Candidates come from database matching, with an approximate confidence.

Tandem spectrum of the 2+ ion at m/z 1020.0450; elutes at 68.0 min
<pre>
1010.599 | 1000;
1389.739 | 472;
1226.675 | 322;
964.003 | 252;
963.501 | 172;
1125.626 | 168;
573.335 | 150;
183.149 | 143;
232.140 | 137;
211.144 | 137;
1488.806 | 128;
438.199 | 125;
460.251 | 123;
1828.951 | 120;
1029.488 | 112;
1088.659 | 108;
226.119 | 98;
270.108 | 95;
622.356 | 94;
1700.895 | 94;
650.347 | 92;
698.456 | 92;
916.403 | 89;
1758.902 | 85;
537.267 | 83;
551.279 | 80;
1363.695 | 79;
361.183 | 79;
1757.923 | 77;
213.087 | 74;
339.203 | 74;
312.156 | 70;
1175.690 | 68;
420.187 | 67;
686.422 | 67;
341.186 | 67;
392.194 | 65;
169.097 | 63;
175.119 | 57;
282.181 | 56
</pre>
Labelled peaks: internal PA (169.097) | y(1) (175.119) | a(2) (183.149) | b(2) (211.144) | internal PD (213.087) | internal PAG (226.119) | y(2) (232.140) | internal GPD (270.108) | b(3) (282.181) | internal PDV (312.156) | b(4) (339.203) | y(3) (361.183) | internal PAGPD (438.199) | y(4) (460.251) | internal PAGPDV (537.267) | b(6) (551.279) | y(5) (573.335) | a(7) (622.356) | b(7) (650.347) | y(6) (686.422) | y(18)++ (963.501) | y(18)++ isotope (964.003) | y(9) (1010.599) | b(10) (1029.488) | y(10) (1125.626) | y(11) (1226.675) | y(12) (1389.739) | y(13) (1488.806) | y(15) (1700.895) | y(17) (1828.951)
Sequence: LPAGPDVYTDPNLIIVEGR
How sure: almost certain
PTMs: none
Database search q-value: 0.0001
Residues the ladder does not order: P5-D6, P11-L13

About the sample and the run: Sample conditions: organism: Metallosphaera javensis; material: whole cells; treatment: none (host monoculture). Cleavage enzyme: trypsin. For these measurements the instrument was Orbitrap Exploris 480 and fragmentation was done by HCD.